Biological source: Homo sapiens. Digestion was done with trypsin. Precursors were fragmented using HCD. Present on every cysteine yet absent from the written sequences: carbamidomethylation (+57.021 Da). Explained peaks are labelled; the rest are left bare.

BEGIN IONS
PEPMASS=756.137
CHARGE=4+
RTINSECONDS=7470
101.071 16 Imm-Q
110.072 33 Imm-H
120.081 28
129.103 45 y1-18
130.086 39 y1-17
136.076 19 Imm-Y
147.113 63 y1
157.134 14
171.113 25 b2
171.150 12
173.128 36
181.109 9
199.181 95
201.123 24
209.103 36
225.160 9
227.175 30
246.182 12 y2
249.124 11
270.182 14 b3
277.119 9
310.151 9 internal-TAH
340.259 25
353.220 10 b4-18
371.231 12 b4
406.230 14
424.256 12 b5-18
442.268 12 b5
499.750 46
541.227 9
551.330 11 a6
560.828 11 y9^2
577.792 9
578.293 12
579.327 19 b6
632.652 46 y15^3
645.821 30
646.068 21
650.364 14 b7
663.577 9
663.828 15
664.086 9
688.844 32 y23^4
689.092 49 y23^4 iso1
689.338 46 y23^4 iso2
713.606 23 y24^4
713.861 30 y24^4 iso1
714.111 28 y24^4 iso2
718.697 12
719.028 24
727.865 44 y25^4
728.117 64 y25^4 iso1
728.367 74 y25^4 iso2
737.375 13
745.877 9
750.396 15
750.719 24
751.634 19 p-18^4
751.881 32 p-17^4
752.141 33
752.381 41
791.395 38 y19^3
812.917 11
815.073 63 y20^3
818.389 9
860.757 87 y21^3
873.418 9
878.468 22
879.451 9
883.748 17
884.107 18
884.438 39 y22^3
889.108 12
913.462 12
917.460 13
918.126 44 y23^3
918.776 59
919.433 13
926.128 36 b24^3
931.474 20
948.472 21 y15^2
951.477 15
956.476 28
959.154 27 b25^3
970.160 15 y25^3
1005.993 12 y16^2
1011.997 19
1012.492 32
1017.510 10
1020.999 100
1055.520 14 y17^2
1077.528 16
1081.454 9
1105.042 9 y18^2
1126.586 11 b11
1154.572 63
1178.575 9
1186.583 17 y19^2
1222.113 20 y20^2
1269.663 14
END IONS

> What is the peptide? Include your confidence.
LGVTAHAYVVDCSNREEIYRSLNQVK
How sure: very high